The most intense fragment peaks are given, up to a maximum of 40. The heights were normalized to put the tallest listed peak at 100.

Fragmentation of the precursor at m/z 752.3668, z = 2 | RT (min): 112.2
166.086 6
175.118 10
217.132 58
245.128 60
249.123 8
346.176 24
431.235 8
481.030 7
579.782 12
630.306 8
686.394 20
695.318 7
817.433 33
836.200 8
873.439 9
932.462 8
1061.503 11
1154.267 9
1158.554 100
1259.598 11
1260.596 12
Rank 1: PFTPEDMAAIQQR (0.99)
PTMs: none | Chemical formula: C65H102N18O21S | Intensity explained: 89% | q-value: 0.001 | From protein: Threonine--tRNA ligase (thrS, Q9I099) | Position in protein: 111-123 | Taxon: Pseudomonas aeruginosa | Neutral mass: 1502.719 Da | Residues whose order the peaks leave open: P1-F2, A8-I10
Fragment ions: {"1158.554": "y(10)", "245.128": "b(2)", "217.132": "a(2)", "817.433": "y(7)", "346.176": "b(3)", "686.394": "y(6)", "579.782": "y(10)^2", "1260.596": "y(11)+i", "1061.503": "y(9)", "1259.598": "y(11)", "175.118": "y(1)", "630.306": "y(11)^2", "249.123": "internal-FT", "932.462": "y(8)", "431.235": "y(3)"}

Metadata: The specimen is from Pseudomonas aeruginosa PAO1. Recorded for this sample: material: cells; medium: M9 minimal medium; time: 16 h (mid-log phase). Enzyme used for proteolysis: trypsin. Instrument: Q Exactive.